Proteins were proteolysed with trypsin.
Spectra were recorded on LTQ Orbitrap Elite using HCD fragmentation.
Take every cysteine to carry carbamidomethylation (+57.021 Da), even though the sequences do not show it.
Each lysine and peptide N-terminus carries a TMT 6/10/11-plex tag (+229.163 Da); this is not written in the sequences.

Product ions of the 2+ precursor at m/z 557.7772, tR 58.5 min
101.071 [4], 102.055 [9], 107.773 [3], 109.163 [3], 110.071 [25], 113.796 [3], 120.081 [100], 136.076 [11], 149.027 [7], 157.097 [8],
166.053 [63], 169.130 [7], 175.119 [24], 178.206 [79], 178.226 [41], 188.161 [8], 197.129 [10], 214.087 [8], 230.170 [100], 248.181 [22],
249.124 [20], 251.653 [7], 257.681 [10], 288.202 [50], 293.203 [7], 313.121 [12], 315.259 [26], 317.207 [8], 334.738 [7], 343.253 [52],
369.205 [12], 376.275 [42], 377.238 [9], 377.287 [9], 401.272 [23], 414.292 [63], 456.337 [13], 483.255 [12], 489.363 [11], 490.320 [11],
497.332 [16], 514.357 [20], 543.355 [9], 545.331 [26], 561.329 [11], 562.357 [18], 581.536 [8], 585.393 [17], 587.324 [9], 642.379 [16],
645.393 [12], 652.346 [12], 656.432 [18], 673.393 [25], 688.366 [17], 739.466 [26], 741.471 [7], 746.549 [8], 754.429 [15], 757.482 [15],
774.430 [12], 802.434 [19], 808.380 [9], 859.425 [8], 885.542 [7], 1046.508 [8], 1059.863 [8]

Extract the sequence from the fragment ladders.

The neutral mass of the precursor (m/z 557.7772, 2+) is 1113.540 Da.

b series, N-terminal end first, starting from the mass of a proton (1.007):
b1 343.253: +342.246 = L/I with the terminal +229.16
b2 414.292: +71.039 = A
b3 545.331: +131.039 = M
b4 673.393: +128.062 = Q
b5 802.434: +129.041 = E
Remainder from the last b ion to MH+ minus water: 294.10 = perhaps F + M(+15.99), or M + Y (order unknown)

Together the steps give LAMQE[294.10 Da], with each open stretch written as its mass. Read L as L or I.

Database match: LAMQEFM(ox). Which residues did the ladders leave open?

294.10 Da is FM(ox), whose residues add up to 294.104.
The peptide's calculated mass is 1113.540 Da.

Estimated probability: 99%
Assignments: 166.053 y1, 313.121 y2, 343.253 b1, 414.292 b2, 545.331 b3, 673.393 b4, 802.434 b5, 249.124 y2-CH4SO, 315.259 a1, 645.393 a4, 101.071 immonium Q, 102.055 immonium E, 120.081 immonium F, 230.170 intact tag